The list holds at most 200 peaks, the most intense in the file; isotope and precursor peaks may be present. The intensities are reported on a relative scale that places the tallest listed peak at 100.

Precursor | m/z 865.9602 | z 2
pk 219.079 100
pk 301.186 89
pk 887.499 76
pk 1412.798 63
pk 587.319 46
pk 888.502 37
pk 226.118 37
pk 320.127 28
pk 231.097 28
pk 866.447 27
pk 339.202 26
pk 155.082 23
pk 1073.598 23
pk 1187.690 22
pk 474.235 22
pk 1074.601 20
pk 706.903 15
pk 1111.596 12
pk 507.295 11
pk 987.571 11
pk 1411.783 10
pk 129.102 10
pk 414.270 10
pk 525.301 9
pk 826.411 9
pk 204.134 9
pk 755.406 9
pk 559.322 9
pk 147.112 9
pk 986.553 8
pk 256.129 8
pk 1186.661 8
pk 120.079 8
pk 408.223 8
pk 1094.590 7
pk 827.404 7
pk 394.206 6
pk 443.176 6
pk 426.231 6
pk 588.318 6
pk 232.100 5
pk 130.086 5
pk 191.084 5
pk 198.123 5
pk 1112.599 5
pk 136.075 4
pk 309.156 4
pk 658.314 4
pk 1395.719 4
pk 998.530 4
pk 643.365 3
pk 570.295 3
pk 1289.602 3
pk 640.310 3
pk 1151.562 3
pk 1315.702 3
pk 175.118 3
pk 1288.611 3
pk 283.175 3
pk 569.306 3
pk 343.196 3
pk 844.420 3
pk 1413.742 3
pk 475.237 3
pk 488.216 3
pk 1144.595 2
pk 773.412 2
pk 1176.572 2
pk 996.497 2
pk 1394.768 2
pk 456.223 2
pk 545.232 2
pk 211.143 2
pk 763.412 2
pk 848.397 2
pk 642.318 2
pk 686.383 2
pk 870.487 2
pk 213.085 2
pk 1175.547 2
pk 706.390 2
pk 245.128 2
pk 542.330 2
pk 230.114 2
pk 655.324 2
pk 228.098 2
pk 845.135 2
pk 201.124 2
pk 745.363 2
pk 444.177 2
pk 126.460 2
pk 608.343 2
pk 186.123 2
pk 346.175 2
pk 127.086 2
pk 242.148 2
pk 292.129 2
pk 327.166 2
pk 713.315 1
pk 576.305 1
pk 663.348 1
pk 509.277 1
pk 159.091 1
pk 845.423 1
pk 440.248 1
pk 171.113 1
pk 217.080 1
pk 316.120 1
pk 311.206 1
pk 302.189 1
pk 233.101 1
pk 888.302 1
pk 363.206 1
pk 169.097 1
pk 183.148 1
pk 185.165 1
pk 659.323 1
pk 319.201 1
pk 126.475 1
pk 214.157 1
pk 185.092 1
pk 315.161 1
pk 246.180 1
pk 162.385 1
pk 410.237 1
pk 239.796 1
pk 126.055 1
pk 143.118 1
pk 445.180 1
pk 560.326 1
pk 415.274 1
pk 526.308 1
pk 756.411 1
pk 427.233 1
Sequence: M[+15.9949]ATPQLSVPFTQIPGK, probability 99%
Chemical formula: C78H127N19O23S
Mass error: -0.8 ppm
Matched intensity: 68%
From protein: Amidase domain-containing protein (SMACR_06652, A0A8S8ZT50)
Taxon: Sordaria macrospora
Measured neutral mass: 1729.906 Da
Order taken from the database: M1-A2, P4-Q5, P9-F10
Ions assigned: 120.079 -> immonium F, 129.102 -> y1-H2O, 130.086 -> y1-NH3, 147.112 -> y1, 155.082 -> b2-CH4SO, 183.148 -> internal IP-CO, 186.123 -> y2-H2O, 191.084 -> a2, 198.123 -> internal PQ-CO, 201.124 -> internal LS, 204.134 -> y2, 211.143 -> internal IP, 219.079 -> b2, 226.118 -> internal PQ, 230.114 -> internal TQ, 242.148 -> internal QL, 245.128 -> internal PF, 256.129 -> b3-CH4SO, 283.175 -> y3-H2O, 292.129 -> a3, 301.186 -> y3, 302.189 -> y3 isotope, 309.156 -> internal TPQ-H2O, 320.127 -> b3, 327.166 -> internal TPQ, 339.202 -> internal PQL, 343.196 -> internal TQI, 346.175 -> internal PFT, 414.270 -> y4, 415.274 -> y4 isotope, 426.231 -> internal PQLS, 427.233 -> internal PQLS isotope, 440.248 -> internal TPQL, 474.235 -> internal PFTQ, 475.237 -> internal PFTQ isotope, 525.301 -> y5-NH3, 526.308 -> y5-NH3 isotope, 542.330 -> y5, 545.232 -> b5, 587.319 -> internal PFTQI, 588.318 -> internal PFTQI isotope, 640.310 -> b6-H2O, 643.365 -> y6, 658.314 -> b6, 659.323 -> b6 isotope, 706.390 -> y13++, 745.363 -> b7, 773.412 -> y7-NH3, 826.411 -> b8-H2O, 827.404 -> b8-NH3, 844.420 -> b8, 845.423 -> b8 isotope, 870.487 -> y8-NH3, 887.499 -> y8, 888.502 -> y8 isotope, 986.553 -> y9, 1073.598 -> y10, 1074.601 -> y10 isotope, 1186.661 -> y11, 1394.768 -> y13-NH3, 1411.783 -> y13

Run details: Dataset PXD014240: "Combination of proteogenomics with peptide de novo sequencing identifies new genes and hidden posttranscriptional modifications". Species sampled: Sordaria macrospora. Sample details: strain: R19027 (wild type); genotype: wild type; genome: PRJNA391581; material: mycelium; time: 7 days; medium: BMM liquid medium; method: trypsin digestion, pH 8. The proteins had been digested by trypsin.